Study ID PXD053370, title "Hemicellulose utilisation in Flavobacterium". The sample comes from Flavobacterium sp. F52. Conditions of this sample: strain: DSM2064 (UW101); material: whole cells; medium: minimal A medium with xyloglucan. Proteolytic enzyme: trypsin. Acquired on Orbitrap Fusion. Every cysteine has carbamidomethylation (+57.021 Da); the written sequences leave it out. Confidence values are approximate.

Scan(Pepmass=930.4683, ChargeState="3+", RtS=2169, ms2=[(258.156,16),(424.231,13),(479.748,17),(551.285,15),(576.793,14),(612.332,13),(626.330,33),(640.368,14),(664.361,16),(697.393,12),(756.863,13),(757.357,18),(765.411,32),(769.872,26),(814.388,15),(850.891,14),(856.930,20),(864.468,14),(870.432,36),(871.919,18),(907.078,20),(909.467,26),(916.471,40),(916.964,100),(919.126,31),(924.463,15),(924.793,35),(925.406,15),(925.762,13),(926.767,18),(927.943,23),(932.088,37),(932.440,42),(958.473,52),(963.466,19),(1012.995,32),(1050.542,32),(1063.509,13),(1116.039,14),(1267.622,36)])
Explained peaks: y4 = 551.285, y5 = 664.361, y6 = 765.411, y7 = 864.468, y9 = 1050.542, y13^2 = 769.872, y16^2 = 916.471, b2 = 258.156, b6 = 640.368, b7 = 697.393, b9 = 958.473, b9^2 = 479.748, b11^2 = 576.793, b12^2 = 626.330, b14^2 = 756.863, b16^2 = 870.432, b17^2 = 927.943, b18^2 = 963.466, b19^2 = 1012.995, b20^2 = 1063.509, y7-NH3^2 = 424.231, precursor-H2O^3 = 924.463, precursor-NH3^3 = 924.793
Top hit: TRPLTAGM[+15.9949]NPPVNM[+15.9949]NIDAVTLQFEK
Reliability: firm, 99%
Competing matches: none in contention
Molecular formula: C120H197N33O39S2
Calculated mass: 2788.3888 Da
Backbone bonds with an ion: 13 of 24
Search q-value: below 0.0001
Measured neutral mass: 2788.383 Da